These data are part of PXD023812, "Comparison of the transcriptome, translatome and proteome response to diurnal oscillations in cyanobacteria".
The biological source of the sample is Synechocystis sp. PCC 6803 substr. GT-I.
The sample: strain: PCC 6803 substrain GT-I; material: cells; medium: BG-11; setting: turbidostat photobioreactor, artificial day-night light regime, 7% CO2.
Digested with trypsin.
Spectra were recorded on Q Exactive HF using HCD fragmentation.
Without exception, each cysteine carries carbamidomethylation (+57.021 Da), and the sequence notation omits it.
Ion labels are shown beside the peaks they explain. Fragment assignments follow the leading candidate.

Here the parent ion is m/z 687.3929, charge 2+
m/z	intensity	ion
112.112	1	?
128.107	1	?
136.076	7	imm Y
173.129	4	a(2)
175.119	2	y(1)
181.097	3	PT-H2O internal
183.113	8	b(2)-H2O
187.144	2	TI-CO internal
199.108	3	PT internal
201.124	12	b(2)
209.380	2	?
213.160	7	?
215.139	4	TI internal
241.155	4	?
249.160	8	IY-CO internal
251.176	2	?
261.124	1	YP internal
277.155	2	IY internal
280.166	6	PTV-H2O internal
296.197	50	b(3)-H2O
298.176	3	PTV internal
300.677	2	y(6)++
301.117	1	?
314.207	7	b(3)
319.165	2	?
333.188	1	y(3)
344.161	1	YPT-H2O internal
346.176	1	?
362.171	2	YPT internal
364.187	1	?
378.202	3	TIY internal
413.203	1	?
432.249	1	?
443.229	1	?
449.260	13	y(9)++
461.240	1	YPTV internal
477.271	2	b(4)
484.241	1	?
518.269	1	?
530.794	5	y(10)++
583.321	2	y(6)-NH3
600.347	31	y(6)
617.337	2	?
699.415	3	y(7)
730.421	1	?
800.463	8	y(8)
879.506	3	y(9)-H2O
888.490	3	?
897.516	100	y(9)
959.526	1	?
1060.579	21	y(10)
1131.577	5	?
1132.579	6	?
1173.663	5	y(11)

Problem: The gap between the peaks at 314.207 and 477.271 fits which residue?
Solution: The observed gap, 163.064, agrees with the residue mass of tyrosine (Y), 163.063.

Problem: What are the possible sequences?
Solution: VTIYPTVPGIGTR, 99%

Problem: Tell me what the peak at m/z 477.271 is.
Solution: It is b(4) at m/z 477.271: the first 4 residues (VTIY), charge 1+.

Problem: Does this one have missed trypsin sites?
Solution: None were missed.